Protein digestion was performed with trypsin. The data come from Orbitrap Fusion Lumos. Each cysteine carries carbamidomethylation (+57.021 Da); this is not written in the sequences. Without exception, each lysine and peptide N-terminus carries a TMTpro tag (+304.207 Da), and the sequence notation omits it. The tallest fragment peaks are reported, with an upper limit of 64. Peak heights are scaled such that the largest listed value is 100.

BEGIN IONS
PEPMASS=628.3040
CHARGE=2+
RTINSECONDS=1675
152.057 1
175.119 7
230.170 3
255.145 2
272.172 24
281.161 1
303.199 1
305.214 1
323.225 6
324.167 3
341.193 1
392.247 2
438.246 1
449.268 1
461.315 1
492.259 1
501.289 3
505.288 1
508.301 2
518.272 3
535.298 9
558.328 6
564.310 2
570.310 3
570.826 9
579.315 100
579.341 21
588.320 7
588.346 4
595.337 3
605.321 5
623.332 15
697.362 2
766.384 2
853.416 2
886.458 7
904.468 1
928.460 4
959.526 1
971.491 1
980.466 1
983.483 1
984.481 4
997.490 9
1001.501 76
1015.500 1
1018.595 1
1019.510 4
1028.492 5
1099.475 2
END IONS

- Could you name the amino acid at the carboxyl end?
  Arginine [R].

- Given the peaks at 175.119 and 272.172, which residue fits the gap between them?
  Observed 97.053, residue mass 97.053, matched to proline (P).

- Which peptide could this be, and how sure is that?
  SGSSPPS[Phospho]PR
Confidence: secure

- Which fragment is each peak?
  y1 175.119
y2-NH3 255.145
y2 272.172
tag ion 305.214
y3-H3PO4 341.193
b1 392.247
y4-H3PO4 438.246
b2 449.268
a3 508.301
y5-H3PO4 535.298
p-H3PO4(2+) 579.315
a4 595.337
b4-H2O 605.321
b4 623.332
y8-H3PO4 766.384
b7-H3PO4 886.458

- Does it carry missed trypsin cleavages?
  Zero.

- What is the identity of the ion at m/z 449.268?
  Peak at m/z 449.268, assigned b2: the first 2 residues (SG), charge 1+.

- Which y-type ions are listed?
  y1 and y2.